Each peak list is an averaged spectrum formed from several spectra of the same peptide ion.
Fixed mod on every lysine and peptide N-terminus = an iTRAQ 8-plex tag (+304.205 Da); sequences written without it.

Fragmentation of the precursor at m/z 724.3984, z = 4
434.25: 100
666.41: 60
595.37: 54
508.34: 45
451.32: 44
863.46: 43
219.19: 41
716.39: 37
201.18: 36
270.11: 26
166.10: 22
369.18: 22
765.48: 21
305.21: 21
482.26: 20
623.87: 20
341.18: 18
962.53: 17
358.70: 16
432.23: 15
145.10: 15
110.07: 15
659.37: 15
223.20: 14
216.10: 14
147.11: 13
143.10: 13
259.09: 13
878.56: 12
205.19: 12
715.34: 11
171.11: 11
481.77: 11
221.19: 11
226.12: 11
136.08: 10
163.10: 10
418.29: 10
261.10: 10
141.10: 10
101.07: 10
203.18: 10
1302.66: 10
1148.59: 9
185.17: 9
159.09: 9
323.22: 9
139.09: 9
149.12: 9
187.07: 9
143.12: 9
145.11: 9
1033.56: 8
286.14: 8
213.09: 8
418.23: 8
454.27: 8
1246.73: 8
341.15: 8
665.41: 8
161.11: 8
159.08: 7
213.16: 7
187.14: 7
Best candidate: EPQGFVADATINTPN(+0.98)GVLVASGK, 0.98
Mods: deamidation on N15
Molecular formula: C114[13C]14H208N32[15N]2O41
Calculated monoisotopic mass: 2893.5647 Da
Intensity explained: 62%
Protein match: Ribosome-associated inhibitor A (raiA, P0AD49)
Order taken from the database: P2-Q3, A9-T13, P14-V17
Fragment ions:
immonium Q 101.07
int(VA-CO) 143.12
int(AS) 159.08
int(VA) 171.11
int(VL-CO) 185.17
int(AD) 187.07
int(PN(+0.98)) 213.09
int(VL) 213.16
int(NT) 216.10
int(PQ) 226.12
int(PN(+0.98)G) 270.11
int(VAD) 286.14
intact tag 305.21
int(PN(+0.98)GV) 369.18
b1 434.25
y1 451.32
int(PN(+0.98)GVL) 482.26
y2 508.34
y3 595.37
y10^2 623.87
b3 659.37
y4 666.41
b4 716.39
y5 765.48
b5 863.46
y6 878.56
b6 962.53
b7 1033.56
b8 1148.59
y10 1246.73
b10-H2O 1302.66

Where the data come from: The sample was sourced from Escherichia coli. Frag. method: HCD.